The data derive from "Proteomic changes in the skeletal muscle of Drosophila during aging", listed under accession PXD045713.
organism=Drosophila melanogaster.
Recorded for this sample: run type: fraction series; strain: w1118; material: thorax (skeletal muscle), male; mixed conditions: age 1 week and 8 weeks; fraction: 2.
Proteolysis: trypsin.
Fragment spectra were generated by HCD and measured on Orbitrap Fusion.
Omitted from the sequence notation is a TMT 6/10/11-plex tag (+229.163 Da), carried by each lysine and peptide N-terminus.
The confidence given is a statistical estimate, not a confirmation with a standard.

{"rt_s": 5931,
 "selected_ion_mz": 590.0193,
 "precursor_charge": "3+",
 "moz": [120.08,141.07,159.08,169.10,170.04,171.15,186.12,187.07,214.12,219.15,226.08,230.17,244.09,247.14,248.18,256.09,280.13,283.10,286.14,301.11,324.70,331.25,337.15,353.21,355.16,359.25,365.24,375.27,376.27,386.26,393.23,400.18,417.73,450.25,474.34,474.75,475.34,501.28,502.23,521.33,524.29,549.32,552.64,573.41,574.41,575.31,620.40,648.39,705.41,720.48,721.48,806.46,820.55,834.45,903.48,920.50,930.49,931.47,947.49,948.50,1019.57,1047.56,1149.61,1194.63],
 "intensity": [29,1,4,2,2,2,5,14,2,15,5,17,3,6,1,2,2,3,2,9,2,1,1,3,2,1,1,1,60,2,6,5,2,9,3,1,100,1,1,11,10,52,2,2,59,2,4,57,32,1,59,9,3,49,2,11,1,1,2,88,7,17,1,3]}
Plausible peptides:
1. YGVVGENVFVVK | 99%
Modifications: only the fixed ones
Formula: C78[13C]8H136N16[15N]2O21
Precursor mass error: +1.4 ppm
From protein: alpha-glucosidase (Mal-A7, A1Z7F2)
Position in protein: 512-523
Taxon: Drosophila melanogaster
Measured neutral mass: 1767.036 Da
Stretches of unproven order: none
Peaks accounted for: 120.08 [immonium F] | 159.08 [int. GE-CO] | 186.12 [int. NV-CO] | 187.07 [int. GE] | 214.12 [int. NV] | 219.15 [int. VF-CO] | 226.08 [int. EN-H2O] | 230.17 [tag ion] | 244.09 [int. EN] | 247.14 [int. VF] | 283.10 [int. GEN-H2O] | 286.14 [int. VGE] | 301.11 [int. GEN] | 359.25 [y1-NH3] | 365.24 [a1] | 376.27 [y1] | 393.23 [b1] | 400.18 [int. VGEN] | 450.25 [b2] | 475.34 [y2] | 521.33 [a3] | 549.32 [b3] | 574.41 [y3] | 620.40 [a4] | 648.39 [b4] | 705.41 [b5] | 721.48 [y4] | 806.46 [a6] | 820.55 [y5] | 834.45 [b6] | 920.50 [a7] | 930.49 [b7-H2O] | 931.47 [b7-NH3] | 948.50 [b7] | 1019.57 [a8] | 1047.56 [b8] | 1194.63 [b9]